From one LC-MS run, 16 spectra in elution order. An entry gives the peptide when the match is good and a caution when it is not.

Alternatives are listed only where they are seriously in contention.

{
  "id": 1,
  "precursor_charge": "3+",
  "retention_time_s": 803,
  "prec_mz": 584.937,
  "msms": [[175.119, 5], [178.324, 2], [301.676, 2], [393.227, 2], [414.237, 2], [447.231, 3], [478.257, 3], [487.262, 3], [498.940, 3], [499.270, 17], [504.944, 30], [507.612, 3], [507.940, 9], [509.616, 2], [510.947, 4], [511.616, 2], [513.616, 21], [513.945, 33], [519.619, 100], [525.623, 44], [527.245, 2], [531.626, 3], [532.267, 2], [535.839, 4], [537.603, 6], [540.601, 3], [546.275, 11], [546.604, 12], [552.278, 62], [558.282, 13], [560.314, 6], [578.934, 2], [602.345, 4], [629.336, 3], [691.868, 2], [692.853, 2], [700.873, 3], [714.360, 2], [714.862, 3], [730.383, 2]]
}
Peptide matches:
1. [+229.1629]-RSES[+79.9663]RTS[+79.9663]LGSQR, moderate
2. [+229.1629]-RSES[+79.9663]RT[+79.9663]SLGSQR, very low
Localization is not certain.
Protein match: Junctophilin-2 (Jph2, Q9ET78)
Taxon: Mus musculus
Observed mass: 1751.789 Da
Assigned peaks (best match):
175.119,y1
301.676,b3^2
414.237,b5-H3PO4^2
447.231,y4
527.245,y9-H3PO4^2
552.278,prec-H3PO4^3
560.314,y5
578.934,prec-H2O^3
602.345,b3
629.336,y6-H3PO4
730.383,y7-H3PO4

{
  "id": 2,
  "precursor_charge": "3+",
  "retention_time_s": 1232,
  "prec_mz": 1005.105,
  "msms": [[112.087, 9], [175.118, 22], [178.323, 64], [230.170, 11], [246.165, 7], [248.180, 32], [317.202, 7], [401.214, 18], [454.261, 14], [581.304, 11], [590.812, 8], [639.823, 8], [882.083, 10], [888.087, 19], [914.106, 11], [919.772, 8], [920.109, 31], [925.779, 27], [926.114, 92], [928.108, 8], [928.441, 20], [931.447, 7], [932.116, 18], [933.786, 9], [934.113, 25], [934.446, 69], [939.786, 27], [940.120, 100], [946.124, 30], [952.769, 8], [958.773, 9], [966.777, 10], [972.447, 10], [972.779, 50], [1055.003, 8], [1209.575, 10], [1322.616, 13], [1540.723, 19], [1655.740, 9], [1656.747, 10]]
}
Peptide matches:
1. [+229.1629]-SHPRPAEEYEDDAERRS[+79.9663]PT[+79.9663]PER, high
Calculated monoisotopic mass: 3012.2967 Da
Backbone bonds with an ion: 6 of 21
Protein match: Titin (Ttn, A2ASS6)
Taxon: Mus musculus
Observed mass: 3012.293 Da
Assigned peaks:
112.087,R-NH3 immonium
175.118,y1
230.170,cleaved tag
317.202,b1
401.214,y3
454.261,b2
581.304,y5-H3PO4
639.823,b9-H2O^2
972.447,prec-H3PO4^3
1540.723,b11
1655.740,b12
1656.747,b12 isotope

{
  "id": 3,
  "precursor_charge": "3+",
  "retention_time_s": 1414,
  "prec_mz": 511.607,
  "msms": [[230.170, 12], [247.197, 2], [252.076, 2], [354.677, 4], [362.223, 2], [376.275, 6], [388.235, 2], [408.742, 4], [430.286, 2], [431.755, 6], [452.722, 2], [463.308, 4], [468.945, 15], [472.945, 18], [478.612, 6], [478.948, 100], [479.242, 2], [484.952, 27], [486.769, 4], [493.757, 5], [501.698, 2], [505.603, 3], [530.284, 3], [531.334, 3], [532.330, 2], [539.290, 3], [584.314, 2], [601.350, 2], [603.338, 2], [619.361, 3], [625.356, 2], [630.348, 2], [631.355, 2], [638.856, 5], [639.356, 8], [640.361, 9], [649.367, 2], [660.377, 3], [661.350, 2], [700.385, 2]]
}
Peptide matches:
1. [+229.1629]-SLTERSS[+79.9663]SK[+229.1629], low
2. [+229.1629]-SLTERS[+79.9663]SSK[+229.1629], low
Localization is not certain.
Protein match: Myomesin 2 (Myom2, Q14BI5)
Taxon: Mus musculus
Observed mass: 1531.799 Da
Assigned peaks (best match):
230.170,cleaved tag
376.275,y1
388.235,y5-H3PO4^2
408.742,b5^2
430.286,b2
463.308,y2
478.948,prec-H3PO4^3
486.769,b7-H3PO4^2
505.603,prec-H2O^3
530.284,b8-H3PO4^2
531.334,b3
532.330,y3-H3PO4
619.361,y4-H3PO4
660.377,b4

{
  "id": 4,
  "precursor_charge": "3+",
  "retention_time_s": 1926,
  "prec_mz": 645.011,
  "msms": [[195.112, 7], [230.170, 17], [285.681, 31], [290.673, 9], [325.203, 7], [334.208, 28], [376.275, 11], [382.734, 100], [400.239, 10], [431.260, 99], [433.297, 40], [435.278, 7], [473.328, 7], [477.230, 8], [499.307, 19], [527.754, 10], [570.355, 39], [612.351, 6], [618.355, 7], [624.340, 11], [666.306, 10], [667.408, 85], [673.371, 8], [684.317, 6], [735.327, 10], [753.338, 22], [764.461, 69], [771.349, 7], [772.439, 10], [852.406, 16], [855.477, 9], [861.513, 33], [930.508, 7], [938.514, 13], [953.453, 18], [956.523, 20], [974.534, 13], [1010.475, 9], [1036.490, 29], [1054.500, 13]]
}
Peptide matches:
1. [+229.1629]-T[+79.9663]SVSSVTTPPPHGK[+229.1629], low
2. [+229.1629]-TS[+79.9663]VSSVTTPPPHGK[+229.1629], low
Localization is not certain.
Observed mass: 1932.011 Da
Assigned peaks (best match):
195.112,int PP
230.170,cleaved tag
285.681,y3^2
334.208,y4^2
376.275,y1
382.734,y5^2
400.239,b2-H3PO4
431.260,y6^2
433.297,y2
499.307,b3-H3PO4
570.355,y3
612.351,prec-H3PO4^3
666.306,b4-H2O
667.408,y4
673.371,b5-H3PO4
684.317,b4
753.338,b5-H2O
764.461,y5
771.349,b5
772.439,b6-H3PO4
852.406,b6-H2O
861.513,y6
953.453,b7-H2O
974.534,b8-H3PO4
1054.500,b8-H2O

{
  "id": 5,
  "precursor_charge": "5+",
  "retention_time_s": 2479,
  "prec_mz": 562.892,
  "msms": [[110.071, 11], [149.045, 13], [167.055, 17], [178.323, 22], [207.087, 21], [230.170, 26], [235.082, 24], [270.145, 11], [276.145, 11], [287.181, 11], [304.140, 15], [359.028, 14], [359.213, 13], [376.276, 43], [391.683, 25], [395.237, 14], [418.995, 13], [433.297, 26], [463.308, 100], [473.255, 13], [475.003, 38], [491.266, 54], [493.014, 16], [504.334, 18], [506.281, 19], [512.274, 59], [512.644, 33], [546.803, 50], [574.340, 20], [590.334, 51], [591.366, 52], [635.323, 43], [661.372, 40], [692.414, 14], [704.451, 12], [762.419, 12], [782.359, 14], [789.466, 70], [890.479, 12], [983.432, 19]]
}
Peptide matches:
1. [+229.1629]-SSSVATQQTTLSSIPS[+79.9663]HPSTAGK[+229.1629], high
Calculated monoisotopic mass: 2809.4265 Da
Backbone bonds with an ion: 10 of 22
Observed mass: 2809.424 Da
Assigned peaks:
110.071,H immonium
230.170,cleaved tag
376.276,y1
395.237,y6^2
433.297,y2
473.255,b3-H2O
491.266,b3
504.334,y3
546.803,y9-H3PO4^2
590.334,b4
661.372,b5
692.414,y5
762.419,b6
789.466,y6
890.479,b7
Probable second peptide in the scan: [+229.1629]-EFEM[+15.9949]SNLQSK[+229.1629] (3+, m/z 562.96): y2 463.308, b2 506.281, y3 591.366, b3 635.323, y4 704.451, b4 782.359, b6 983.432

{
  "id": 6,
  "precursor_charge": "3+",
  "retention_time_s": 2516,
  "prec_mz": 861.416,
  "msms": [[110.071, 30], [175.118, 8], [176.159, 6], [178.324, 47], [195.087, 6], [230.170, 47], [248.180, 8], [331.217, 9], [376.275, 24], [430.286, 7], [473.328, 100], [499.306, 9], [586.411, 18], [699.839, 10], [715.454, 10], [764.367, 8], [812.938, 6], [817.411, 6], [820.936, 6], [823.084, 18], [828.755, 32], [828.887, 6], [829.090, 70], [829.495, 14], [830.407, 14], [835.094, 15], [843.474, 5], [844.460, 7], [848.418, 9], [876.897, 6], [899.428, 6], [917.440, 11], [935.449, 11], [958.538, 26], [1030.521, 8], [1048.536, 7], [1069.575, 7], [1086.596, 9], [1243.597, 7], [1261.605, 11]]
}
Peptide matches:
1. [+229.1629]-TVSSEDSLSS[+79.9663]GHQENELPK[+229.1629], low
2. [+229.1629]-TVSSEDSLS[+79.9663]SGHQENELPK[+229.1629], low
Localization is not certain.
Protein match: Cardiac-enriched FHL2-interacting protein (CEFIP, D3Z1D3)
Taxon: Mus musculus
Observed mass: 2581.226 Da
Assigned peaks (best match):
110.071,H immonium
195.087,int GH
230.170,cleaved tag
331.217,b1
376.275,y1
430.286,b2
473.328,y2
499.306,b3-H2O
586.411,y3
699.839,b12-H3PO4^2
715.454,y4
828.755,prec-H3PO4^3
829.090,prec-H3PO4^3 isotope
829.495,y5
830.407,b6-H2O
848.418,b6
917.440,b7-H2O
935.449,b7
958.538,y6
1030.521,b8-H2O
1048.536,b8
1069.575,y7-NH3
1086.596,y7
1261.605,b11-H3PO4

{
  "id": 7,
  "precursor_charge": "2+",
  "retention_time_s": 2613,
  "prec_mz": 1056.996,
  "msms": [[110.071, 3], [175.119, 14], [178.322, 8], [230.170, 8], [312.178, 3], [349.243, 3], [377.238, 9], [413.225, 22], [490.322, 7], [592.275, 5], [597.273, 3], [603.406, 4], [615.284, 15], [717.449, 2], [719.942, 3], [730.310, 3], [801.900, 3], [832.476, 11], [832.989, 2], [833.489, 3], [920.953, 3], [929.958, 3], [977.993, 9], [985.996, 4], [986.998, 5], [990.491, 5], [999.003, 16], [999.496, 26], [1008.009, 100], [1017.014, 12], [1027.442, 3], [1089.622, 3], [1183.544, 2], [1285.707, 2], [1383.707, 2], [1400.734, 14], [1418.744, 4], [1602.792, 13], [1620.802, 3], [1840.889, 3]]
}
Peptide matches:
1. [+229.1629]-FIINDREVS[+79.9663]DSDTHR, very high
Calculated monoisotopic mass: 2111.9840 Da
Backbone bonds with an ion: 10 of 14
Protein match: Myomesin 2 (Myom2, Q14BI5)
Taxon: Mus musculus
Observed mass: 2111.977 Da
Assigned peaks:
110.071,H immonium
175.119,y1
230.170,cleaved tag
312.178,y2
349.243,a1
377.238,b1
413.225,y3
490.322,b2
592.275,y10-H3PO4^2
597.273,y5-H2O
603.406,b3
615.284,y5
717.449,b4
730.310,y6
801.900,b12-H3PO4^2
832.476,b5
920.953,b14-H3PO4^2
1008.009,prec-H3PO4^2
1027.442,y9-H3PO4
1183.544,y10-H3PO4
1285.707,b9-H3PO4
1400.734,b10-H3PO4
1602.792,b12-H3PO4
1840.889,b14-H3PO4

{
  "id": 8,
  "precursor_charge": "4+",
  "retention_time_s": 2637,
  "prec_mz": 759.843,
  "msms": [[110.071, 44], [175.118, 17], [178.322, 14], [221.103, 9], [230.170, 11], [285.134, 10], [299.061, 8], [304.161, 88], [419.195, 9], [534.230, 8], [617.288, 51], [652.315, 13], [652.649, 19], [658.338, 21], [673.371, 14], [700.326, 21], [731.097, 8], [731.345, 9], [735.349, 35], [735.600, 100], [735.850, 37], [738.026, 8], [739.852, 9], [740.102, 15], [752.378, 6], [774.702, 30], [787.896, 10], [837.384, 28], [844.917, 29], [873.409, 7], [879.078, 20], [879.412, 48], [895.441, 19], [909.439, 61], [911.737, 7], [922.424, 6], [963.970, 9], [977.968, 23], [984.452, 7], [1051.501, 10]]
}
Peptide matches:
1. [+229.1629]-NLSELEREDSTANEHFHT[+79.9663]PTDER, very high
Calculated monoisotopic mass: 3035.3461 Da
Backbone bonds with an ion: 11 of 22
Observed mass: 3035.343 Da
Assigned peaks:
110.071,H immonium
175.118,y1
230.170,cleaved tag
285.134,int HF
304.161,y2
617.288,y5
652.315,b15^3
652.649,b15^3 isotope
658.338,b9^2
673.371,b4
700.326,y6-H3PO4
735.349,prec-H3PO4^4
735.600,prec-H3PO4^4 isotope
735.850,prec-H3PO4^4 2nd isotope
752.378,b11^2
787.896,b12^2
837.384,y7-H3PO4
844.917,b13^2
909.439,b14^2
911.737,b21^3
977.968,b15^2
984.452,y8-H3PO4
1051.501,b16^2

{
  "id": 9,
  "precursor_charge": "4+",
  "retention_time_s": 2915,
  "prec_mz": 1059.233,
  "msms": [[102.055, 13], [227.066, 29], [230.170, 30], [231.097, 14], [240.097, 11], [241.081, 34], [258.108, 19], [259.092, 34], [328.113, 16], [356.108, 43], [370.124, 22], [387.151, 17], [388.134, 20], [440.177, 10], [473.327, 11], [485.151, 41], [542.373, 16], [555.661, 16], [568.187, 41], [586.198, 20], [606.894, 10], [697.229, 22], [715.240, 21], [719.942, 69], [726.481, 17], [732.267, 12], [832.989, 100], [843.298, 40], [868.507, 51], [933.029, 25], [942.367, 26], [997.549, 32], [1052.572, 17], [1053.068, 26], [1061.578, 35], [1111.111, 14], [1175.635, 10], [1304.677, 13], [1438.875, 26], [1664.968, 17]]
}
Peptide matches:
1. [+42.0106]-S[+79.9663]DEETEQVEEEAQEEEVQEEAPEPEEK[+229.1629]PRPK[+229.1629], very high
Calculated monoisotopic mass: 4232.9052 Da
Backbone bonds with an ion: 13 of 30
Protein match: Isoform B3e17 of Troponin T, fast skeletal muscle (Tnnt3, Q9QZ47-10)
Taxon: Mus musculus
Observed mass: 4232.903 Da
Assigned peaks:
102.055,E immonium
227.066,b2-H3PO4
230.170,cleaved tag
231.097,int ET
240.097,int EQ-H2O
241.081,int EE-H2O
258.108,int EQ
259.092,int EE
356.108,b3-H3PO4
370.124,int EEE-H2O
387.151,int QEE
388.134,int EEE
473.327,y2
485.151,b4-H3PO4
542.373,y5^2
555.661,y10^3
586.198,b5-H3PO4
606.894,y6^2
715.240,b6-H3PO4
719.942,y8^2
726.481,y4
832.989,y10^2
843.298,b7-H3PO4
868.507,y11^2
933.029,y12^2
942.367,b8-H3PO4
997.549,y13^2
1052.572,y14-H2O^2
1053.068,y14-NH3^2
1061.578,y14^2
1111.111,y15^2
1175.635,y16^2
1304.677,y18^2
1438.875,y8
1664.968,y10

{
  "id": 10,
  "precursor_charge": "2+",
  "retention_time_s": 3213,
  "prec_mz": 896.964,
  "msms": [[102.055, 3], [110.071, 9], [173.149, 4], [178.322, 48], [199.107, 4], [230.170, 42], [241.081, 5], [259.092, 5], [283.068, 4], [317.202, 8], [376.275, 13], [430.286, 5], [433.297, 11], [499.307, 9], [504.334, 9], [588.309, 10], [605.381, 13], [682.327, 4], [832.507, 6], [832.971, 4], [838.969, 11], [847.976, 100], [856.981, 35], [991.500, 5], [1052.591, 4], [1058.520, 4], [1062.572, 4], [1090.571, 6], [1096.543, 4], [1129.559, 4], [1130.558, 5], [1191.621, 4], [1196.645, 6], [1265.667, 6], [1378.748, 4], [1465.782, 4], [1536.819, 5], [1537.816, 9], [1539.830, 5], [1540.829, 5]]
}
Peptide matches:
1. [+229.1629]-SLS[+79.9663]GSGYGAVTAGK[+229.1629], high
Calculated monoisotopic mass: 1791.9174 Da
Backbone bonds with an ion: 9 of 13
Protein match: Smoothelin-like protein 2 (Smtnl2, Q8CI12)
Taxon: Mus musculus
Observed mass: 1791.913 Da
Assigned peaks:
230.170,cleaved tag
317.202,b1
376.275,y1
430.286,b2
433.297,y2
499.307,b3-H3PO4
504.334,y3
605.381,y4
682.327,y12^2
832.507,y7
847.976,prec-H3PO4^2
991.500,b9-H3PO4
1052.591,y9
1090.571,b10-H3PO4
1191.621,b11-H3PO4
1196.645,y11
1265.667,y12-H3PO4
1378.748,y13-H3PO4

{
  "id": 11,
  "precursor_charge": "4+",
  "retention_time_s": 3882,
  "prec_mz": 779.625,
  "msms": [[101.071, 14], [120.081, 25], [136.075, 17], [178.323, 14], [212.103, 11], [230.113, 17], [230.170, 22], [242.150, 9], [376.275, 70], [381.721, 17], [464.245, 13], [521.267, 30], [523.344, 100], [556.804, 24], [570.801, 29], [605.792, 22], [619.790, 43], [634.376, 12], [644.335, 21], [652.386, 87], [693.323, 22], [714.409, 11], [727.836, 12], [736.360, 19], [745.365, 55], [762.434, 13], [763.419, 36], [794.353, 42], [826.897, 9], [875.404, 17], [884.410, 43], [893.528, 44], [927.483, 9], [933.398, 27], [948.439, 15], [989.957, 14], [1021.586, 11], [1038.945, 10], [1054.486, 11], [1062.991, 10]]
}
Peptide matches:
1. [+229.1629]-RAGAEGSS[+79.9663]NVFSMFDQTQIQEFK[+229.1629], low
2. [+229.1629]-RAGAEGS[+79.9663]SNVFSMFDQTQIQEFK[+229.1629], low
Localization is not certain.
Protein match: Myosin regulatory light chain 11 (Myl11, P97457)
Taxon: Mus musculus
Observed mass: 3114.471 Da
Assigned peaks (best match):
101.071,Q immonium
120.081,F immonium
212.103,int QT-H2O
230.113,int QT
230.170,cleaved tag
242.150,int QI
376.275,y1
381.721,y4-H2O^2
464.245,b8-H3PO4^2
521.267,b9-H3PO4^2
523.344,y2
570.801,b10-H3PO4^2
619.790,b10^2
634.376,y3-H2O
644.335,b11-H3PO4^2
652.386,y3
693.323,b11^2
714.409,b5
727.836,b12-H2O^2
762.434,y4-H2O
763.419,y4-NH3
893.528,y5
927.483,b8-H3PO4
933.398,b15^2
948.439,b16-H3PO4^2
1021.586,y6
1038.945,b17-H2O^2
1062.991,b18-H3PO4^2

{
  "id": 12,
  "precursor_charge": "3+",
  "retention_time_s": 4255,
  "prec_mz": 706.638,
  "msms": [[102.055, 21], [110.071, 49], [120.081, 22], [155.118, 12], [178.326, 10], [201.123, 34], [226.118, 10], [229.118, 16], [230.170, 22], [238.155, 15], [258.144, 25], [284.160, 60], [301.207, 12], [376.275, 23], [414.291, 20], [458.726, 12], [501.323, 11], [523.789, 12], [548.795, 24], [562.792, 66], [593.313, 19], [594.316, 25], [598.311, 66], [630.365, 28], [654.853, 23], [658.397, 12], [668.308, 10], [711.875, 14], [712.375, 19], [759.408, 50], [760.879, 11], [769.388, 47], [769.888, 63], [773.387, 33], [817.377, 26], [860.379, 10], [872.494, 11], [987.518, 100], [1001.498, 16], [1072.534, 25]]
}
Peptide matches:
1. [+229.1629]-AISEELDHALNDM[+15.9949]TS[+79.9663]M[+15.9949], moderate
2. [+229.1629]-AISEELDHALNDM[+15.9949]T[+79.9663]SM[+15.9949], very low
Localization is not certain.
Protein match: Tropomyosin 1, alpha (Tpm1, Q8BSH3)
Taxon: Mus musculus
Observed mass: 2116.892 Da
Assigned peaks (best match):
102.055,E immonium
110.071,H immonium
201.123,int IS
229.118,int LD
230.170,cleaved tag
301.207,b1
414.291,b2
501.323,b3
562.792,b8^2
598.311,b9^2
630.365,b4
654.853,b10^2
711.875,b11^2
712.375,b11^2 isotope
759.408,b5
760.879,b12-NH3^2
769.388,b12^2
769.888,b12^2 isotope
872.494,b6
987.518,b7

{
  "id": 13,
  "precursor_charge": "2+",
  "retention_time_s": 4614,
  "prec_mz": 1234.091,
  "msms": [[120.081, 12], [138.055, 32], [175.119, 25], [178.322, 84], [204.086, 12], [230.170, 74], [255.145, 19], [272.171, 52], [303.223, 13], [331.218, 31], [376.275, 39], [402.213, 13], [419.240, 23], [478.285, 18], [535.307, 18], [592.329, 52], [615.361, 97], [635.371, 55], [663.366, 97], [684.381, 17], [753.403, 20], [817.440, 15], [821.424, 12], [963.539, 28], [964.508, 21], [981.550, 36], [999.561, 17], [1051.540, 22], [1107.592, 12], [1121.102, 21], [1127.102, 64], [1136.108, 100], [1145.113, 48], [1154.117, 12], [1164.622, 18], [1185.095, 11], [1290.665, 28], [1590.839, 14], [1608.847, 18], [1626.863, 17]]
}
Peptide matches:
1. [+229.1629]-TFGGAPGFSLGS[+79.9663]PLSS[+79.9663]PVFPR, high
Calculated monoisotopic mass: 2466.1589 Da
Backbone bonds with an ion: 13 of 20
Protein match: Desmin (Des, P31001)
Taxon: Mus musculus
Observed mass: 2466.167 Da
Assigned peaks:
120.081,F immonium
175.119,y1
230.170,cleaved tag
255.145,y2-NH3
272.171,y2
303.223,a1
331.218,b1
402.213,y3-NH3
419.240,y3
478.285,b2
535.307,b3
592.329,b4
615.361,y5
635.371,a5
663.366,b5
684.381,y6-H3PO4
817.440,b7
964.508,b8
981.550,y9-H3PO4
1051.540,b9
1164.622,b10
1185.095,prec-H3PO4^2
1290.665,b12-H3PO4

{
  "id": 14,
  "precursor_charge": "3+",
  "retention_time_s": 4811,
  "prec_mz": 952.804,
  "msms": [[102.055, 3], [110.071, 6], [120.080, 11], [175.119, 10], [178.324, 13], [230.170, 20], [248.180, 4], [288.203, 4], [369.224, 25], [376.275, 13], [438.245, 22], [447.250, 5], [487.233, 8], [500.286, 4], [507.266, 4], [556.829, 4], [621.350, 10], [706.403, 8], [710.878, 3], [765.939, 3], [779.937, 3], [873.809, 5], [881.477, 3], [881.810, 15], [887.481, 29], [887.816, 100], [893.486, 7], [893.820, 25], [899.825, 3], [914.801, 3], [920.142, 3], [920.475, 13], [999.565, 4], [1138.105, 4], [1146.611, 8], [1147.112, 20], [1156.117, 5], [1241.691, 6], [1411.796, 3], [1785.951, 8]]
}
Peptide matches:
1. [+229.1629]-LRLEEELELGFSAS[+79.9663]PPSRS[+79.9663]PPR, moderate
2. [+229.1629]-LRLEEELELGFSAS[+79.9663]PPS[+79.9663]RSPPR, very low
3. [+229.1629]-LRLEEELELGFS[+79.9663]ASPPSRS[+79.9663]PPR, very low
Localization is not certain.
Protein match: Titin (Ttn, A2ASS6)
Taxon: Mus musculus
Observed mass: 2855.390 Da
Assigned peaks (best match):
102.055,E immonium
120.080,F immonium
175.119,y1
230.170,cleaved tag
369.224,y3
438.245,y4-H3PO4
487.233,y8^2
500.286,b6^2
556.829,b7^2
621.350,b8^2
706.403,b10^2
779.937,b11^2
893.486,b14-H3PO4^2
920.142,prec-H3PO4^3
999.565,b6
1241.691,b8
1411.796,b10
1785.951,b14-H3PO4

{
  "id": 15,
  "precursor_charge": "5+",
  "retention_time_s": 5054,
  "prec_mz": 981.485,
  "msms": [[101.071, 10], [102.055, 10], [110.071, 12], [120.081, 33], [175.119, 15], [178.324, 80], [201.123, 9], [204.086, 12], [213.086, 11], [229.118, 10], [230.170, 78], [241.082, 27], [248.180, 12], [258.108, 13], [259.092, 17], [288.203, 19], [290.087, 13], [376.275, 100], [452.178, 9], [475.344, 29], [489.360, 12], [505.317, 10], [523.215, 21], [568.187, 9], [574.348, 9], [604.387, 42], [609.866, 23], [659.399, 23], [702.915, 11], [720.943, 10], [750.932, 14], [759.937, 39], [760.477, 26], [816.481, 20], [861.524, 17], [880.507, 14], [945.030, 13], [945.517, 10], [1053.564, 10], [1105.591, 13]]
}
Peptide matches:
1. [+229.1629]-FK[+229.1629]VQGEAVSNIQENTQT[+79.9663]PTVQEESEEEEVDETGVEVK[+229.1629], low
2. [+229.1629]-FK[+229.1629]VQGEAVSNIQENTQTPTVQEES[+79.9663]EEEEVDETGVEVK[+229.1629], very low
3. [+229.1629]-FK[+229.1629]VQGEAVSNIQENTQTPT[+79.9663]VQEESEEEEVDETGVEVK[+229.1629], very low
4. [+229.1629]-FK[+229.1629]VQGEAVSNIQENT[+79.9663]QTPTVQEESEEEEVDETGVEVK[+229.1629], very low
Localization is not certain.
Protein match: Nascent polypeptide-associated complex subunit alpha (Naca, Q60817)
Taxon: Mus musculus
Observed mass: 4902.389 Da
Assigned peaks (best match):
101.071,Q immonium
102.055,E immonium
120.081,F immonium
201.123,int TV
229.118,int EV
230.170,cleaved tag
241.082,int EE-H2O
258.108,int QE
259.092,int EE
376.275,y1
475.344,y2
574.348,b6^2
604.387,y3
609.866,b7^2
659.399,b8^2
702.915,b9^2
750.932,b10-H2O^2
759.937,b10^2
760.477,y5
816.481,b11^2
861.524,y6
880.507,b12^2
945.030,b13^2
1105.591,y8

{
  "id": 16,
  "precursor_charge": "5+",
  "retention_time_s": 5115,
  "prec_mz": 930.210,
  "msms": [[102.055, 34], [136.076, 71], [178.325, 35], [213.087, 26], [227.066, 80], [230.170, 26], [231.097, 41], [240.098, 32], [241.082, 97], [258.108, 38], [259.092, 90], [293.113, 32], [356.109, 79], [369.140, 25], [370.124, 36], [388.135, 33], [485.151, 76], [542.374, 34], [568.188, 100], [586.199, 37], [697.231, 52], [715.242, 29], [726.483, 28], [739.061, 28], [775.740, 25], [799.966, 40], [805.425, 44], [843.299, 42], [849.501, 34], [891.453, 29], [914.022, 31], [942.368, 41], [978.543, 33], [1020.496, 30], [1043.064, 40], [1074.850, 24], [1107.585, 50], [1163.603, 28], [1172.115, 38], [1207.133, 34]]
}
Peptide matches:
1. [+42.0106]-S[+79.9663]DEETEQVEEQYEEEEEAQEEEEVQEEEK[+229.1629]PRPK[+229.1629], very high
Calculated monoisotopic mass: 4646.0122 Da
Backbone bonds with an ion: 9 of 32
Protein match: Isoform B2e17 of Troponin T, fast skeletal muscle (Tnnt3, Q9QZ47-8)
Taxon: Mus musculus
Observed mass: 4646.014 Da
Assigned peaks:
102.055,E immonium
136.076,Y immonium
213.087,int ET-H2O
227.066,b2-H3PO4
230.170,cleaved tag
231.097,int ET
240.098,int EQ-H2O
241.082,int EE-H2O
258.108,int EQ
259.092,int EE
293.113,int YE
356.109,b3-H3PO4
370.124,int EEE-H2O
388.135,int EEE
485.151,b4-H3PO4
542.374,y5^2
586.199,b5-H3PO4
715.242,b6-H3PO4
726.483,y4
799.966,y9^2
843.299,b7-H3PO4
849.501,y10^2
914.022,y11^2
942.368,b8-H3PO4
978.543,y12^2
1043.064,y13^2
1107.585,y14^2
1207.133,y16^2

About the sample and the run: This one is from Mus musculus. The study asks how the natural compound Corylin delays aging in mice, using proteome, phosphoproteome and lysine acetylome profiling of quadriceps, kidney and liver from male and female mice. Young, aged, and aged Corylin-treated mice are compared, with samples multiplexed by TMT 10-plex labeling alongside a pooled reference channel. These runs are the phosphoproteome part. Experimental condition: strain: C57BL/6J; material: quadriceps muscle; extract: TiO2 phosphopeptide enrichment (acetyl-lysine flow-through); sex: female; mixed groups: young, aged, aged + Corylin, pooled reference. The protein sample was treated with trypsin for digestion. MS/MS acquired on Orbitrap Fusion Lumos.